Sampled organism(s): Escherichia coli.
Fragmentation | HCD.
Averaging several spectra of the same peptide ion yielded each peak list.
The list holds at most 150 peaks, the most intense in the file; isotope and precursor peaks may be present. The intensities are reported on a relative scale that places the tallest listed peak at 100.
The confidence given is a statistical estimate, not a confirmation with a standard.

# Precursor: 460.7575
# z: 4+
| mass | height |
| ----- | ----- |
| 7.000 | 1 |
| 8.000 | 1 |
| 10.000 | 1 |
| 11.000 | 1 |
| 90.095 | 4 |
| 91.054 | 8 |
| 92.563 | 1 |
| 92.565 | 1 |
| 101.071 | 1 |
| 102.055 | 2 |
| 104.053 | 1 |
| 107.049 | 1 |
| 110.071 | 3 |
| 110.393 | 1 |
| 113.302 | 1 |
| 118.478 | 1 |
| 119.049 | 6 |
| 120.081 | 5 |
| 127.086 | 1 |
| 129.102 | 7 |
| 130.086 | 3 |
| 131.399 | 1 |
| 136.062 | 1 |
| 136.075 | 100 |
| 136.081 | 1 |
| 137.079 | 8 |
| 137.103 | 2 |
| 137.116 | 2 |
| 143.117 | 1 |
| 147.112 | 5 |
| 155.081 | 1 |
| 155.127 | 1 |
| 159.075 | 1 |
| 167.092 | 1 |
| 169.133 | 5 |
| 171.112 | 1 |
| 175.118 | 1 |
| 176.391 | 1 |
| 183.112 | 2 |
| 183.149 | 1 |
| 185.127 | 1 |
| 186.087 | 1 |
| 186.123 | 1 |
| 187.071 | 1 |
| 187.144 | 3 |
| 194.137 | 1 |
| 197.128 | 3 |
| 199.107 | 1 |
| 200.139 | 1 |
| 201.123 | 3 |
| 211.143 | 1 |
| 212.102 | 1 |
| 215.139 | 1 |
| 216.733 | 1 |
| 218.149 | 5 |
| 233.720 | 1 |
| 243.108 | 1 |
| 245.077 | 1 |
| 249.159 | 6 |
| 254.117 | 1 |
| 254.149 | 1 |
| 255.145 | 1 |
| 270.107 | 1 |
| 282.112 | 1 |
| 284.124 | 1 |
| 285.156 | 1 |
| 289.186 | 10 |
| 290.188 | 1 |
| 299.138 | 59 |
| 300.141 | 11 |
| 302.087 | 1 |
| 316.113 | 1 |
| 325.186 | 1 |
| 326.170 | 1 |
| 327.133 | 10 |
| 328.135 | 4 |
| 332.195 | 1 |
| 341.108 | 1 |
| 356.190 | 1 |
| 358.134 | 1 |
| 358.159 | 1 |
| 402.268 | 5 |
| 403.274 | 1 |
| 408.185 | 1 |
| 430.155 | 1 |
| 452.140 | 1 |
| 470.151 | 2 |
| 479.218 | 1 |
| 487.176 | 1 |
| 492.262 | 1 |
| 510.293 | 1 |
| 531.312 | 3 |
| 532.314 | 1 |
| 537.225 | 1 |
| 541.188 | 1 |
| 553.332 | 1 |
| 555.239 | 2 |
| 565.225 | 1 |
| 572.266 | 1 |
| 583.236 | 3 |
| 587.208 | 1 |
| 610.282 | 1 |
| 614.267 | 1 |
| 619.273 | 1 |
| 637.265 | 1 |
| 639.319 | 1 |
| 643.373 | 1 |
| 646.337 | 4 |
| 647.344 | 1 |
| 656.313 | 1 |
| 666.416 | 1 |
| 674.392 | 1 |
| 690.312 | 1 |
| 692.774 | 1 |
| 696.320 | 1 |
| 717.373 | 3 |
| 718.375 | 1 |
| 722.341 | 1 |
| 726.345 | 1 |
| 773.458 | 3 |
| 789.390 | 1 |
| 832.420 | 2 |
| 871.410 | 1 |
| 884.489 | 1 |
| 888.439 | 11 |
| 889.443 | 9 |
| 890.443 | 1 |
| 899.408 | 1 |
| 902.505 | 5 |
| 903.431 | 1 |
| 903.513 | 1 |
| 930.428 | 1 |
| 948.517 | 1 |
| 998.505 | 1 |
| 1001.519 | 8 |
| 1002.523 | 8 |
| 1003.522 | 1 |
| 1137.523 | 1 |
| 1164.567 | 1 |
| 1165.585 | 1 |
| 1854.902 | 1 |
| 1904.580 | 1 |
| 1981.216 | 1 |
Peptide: PLK(+8.01)R(+10.01)YYLGNADEIAAK
Match confidence: high
Runners-up: none in contention
Molecular formula: C71[13C]12H132N16[15N]6O24
Monoisotopic mass: 1839.0010 Da
Bonds covered: 10 of 15
Protein: 2,3-bisphosphoglycerate-dependent phosphoglycerate mutase (gpmA, P62707)
Location: 224-239
Ion assignments:
mz,ion
147.11,y1
218.15,y2
289.19,y3
402.27,y4
531.31,y5
646.34,y6
717.37,y7
888.44,y9
1001.52,y10
211.14,b2
129.10,y1-H2O
130.09,y1-NH3
200.14,y2-H2O
201.12,y2-NH3
871.41,y9-NH3
492.26,y10-H2O 2+
183.15,a2
143.12,internal LG-CO
159.08,internal AD-CO
171.11,internal LG
185.13,internal IA
186.09,internal NA
187.07,internal AD
243.11,internal GNA
245.08,internal DE
285.16,internal LGN
299.14,internal YY-CO
316.11,internal ADE
327.13,internal YY
356.19,internal LGNA
358.13,internal GNAD
358.16,internal DEI
430.16,internal NADE
102.06,imm(E)
136.08,imm(Y)
137.08,imm(Y) iso1
290.19,y3 iso1
300.14,internal YY-CO iso1
328.14,internal YY iso1
403.27,y4 iso1
532.31,y5 iso1
647.34,y6 iso1
718.38,y7 iso1
889.44,y9 iso1
890.44,y9 iso2
1002.52,y10 iso1
1003.52,y10 iso2